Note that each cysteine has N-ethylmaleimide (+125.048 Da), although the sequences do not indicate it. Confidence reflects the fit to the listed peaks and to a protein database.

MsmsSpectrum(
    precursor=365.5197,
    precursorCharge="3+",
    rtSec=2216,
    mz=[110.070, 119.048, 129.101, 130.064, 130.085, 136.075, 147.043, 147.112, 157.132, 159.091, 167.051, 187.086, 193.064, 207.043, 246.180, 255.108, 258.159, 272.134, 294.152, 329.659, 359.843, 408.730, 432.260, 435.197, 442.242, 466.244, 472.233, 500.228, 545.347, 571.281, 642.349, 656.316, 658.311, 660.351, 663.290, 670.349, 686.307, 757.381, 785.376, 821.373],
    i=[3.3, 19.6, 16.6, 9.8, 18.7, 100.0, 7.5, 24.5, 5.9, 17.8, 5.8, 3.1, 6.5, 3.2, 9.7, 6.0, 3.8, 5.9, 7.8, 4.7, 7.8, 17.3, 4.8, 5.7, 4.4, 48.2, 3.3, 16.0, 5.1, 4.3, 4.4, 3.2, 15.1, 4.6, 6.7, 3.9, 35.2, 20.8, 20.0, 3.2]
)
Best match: YDRPMWVK (prob. 99%)
Formula: C51H75N13O12S; Calculated monoisotopic mass: 1093.5379 Da; Error: -0.6 ppm; Residues whose order the peaks leave open: P4-M5
Peak assignments: y1-H2O = 129.101; y1-NH3 = 130.085; imm(Y) = 136.075; y1 = 147.112; imm(W) = 159.091; y2 = 246.180; internal DR = 272.134; p-NH3+++ = 359.843; y6++ = 408.730; y3 = 432.260; b3 = 435.197; y7++ = 466.244; internal DRPM = 500.228; internal RPMW = 571.281; y5 = 660.351; b5 = 663.290

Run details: Organisms in this study: Yarrowia lipolytica and Rhodotorula toruloides. Recorded for this sample: strain: IFO0880; material: cells; method: label-free data-dependent acquisition, Orbitrap Fusion Lumos. enzyme=trypsin. How were the ions fragmented? By HCD.